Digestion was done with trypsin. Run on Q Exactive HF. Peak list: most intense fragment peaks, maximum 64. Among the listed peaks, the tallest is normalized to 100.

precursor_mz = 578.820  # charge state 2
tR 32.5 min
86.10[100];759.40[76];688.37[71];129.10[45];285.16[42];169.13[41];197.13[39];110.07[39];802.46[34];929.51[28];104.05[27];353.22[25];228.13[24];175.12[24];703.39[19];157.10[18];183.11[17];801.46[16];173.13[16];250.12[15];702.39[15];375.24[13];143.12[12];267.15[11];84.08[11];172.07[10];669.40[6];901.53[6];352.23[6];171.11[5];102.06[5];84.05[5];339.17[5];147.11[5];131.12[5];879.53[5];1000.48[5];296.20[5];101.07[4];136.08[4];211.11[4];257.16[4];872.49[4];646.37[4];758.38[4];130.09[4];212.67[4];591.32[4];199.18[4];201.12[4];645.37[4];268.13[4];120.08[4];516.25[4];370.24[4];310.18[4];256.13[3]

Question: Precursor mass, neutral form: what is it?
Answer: 1155.625 Da [(m/z − 1.00728) × 2].

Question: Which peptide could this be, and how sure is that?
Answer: LNGIAPTDTVR 99%

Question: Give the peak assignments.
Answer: 86.10 L/I immonium | 759.40 y7 | 688.37 y6 | 285.16 b3 | 929.51 y9 | 228.13 b2 | 175.12 y1 | 183.11 int. TV-H2O | 173.13 int. TV-CO | 375.24 y3 | 143.12 int. GI-CO | 267.15 b3-H2O | 172.07 int. NG | 171.11 int. GI | 211.11 b2-NH3 | 257.16 a3 | 872.49 y8 | 591.32 y5 | 201.12 int. TV | 268.13 b3-NH3
Likely also present: SAPVVGGVNVTR, charge 2, m/z 578.33; its peaks: 256.13 b3 | 645.37 y6 | 702.39 y7 | 801.46 y8